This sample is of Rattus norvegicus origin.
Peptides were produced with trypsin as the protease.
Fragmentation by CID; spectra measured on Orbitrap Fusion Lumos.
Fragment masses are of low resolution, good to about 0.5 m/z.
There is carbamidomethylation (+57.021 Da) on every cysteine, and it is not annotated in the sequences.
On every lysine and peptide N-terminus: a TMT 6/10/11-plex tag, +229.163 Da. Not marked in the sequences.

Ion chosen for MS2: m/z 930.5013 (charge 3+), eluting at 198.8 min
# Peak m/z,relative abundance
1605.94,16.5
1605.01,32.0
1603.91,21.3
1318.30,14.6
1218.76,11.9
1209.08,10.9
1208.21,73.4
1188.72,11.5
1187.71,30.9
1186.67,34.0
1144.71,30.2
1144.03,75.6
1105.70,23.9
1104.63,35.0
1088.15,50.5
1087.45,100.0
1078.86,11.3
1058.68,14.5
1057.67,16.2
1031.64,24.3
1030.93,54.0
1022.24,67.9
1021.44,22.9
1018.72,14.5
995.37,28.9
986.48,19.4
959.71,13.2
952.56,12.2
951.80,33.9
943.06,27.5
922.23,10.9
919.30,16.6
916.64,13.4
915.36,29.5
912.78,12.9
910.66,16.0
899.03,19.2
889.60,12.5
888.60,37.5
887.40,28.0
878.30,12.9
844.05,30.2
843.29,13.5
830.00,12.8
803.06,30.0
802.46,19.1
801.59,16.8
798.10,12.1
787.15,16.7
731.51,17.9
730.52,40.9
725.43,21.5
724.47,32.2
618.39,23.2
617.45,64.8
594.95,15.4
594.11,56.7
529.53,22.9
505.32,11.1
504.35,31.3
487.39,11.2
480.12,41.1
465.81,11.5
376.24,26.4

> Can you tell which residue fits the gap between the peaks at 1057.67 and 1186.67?
Peak-to-peak difference 129.00; matches glutamate (E), residue mass 129.04.

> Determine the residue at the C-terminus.
That is lysine (K).

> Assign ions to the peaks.
y1 +K (376.24); y2 +Q (504.35); y3 +L (617.45); y4 +I (730.52); y5 +A (801.59); y6 +S (888.60); y8 +SE (1104.63); y12 (1603.91); y12++ (802.46); y14++ +VE (916.64); b4 (724.47); b6++ +PH (480.12); b7 +V (1057.67); b7++ (529.53); b8 +E (1186.67); b8++ (594.11); b11++ +PEC (787.15); b13++ +LS (887.40); b14++ +E (951.80); b15++ +S (995.37); b16++ +A (1030.93); b17++ +I (1087.45); b18++ +L (1144.03); y2-NH3 (487.39); y2 M+1 (505.32); y3 M+1 (618.39); y4 M+1 (731.51); y6 M+1 (889.60); y8 M+1 (1105.70); b8 M+1 (1187.71)

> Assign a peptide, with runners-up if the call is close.
FVFTPHVEPECLSESAILQK (confident)

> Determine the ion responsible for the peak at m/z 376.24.
m/z 376.24 is labelled y1, which refers to the last residue (K), charge 1+.

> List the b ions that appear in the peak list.
b4, b6, b7, b8, b11, b13, b14, b15, b16, b17 and b18.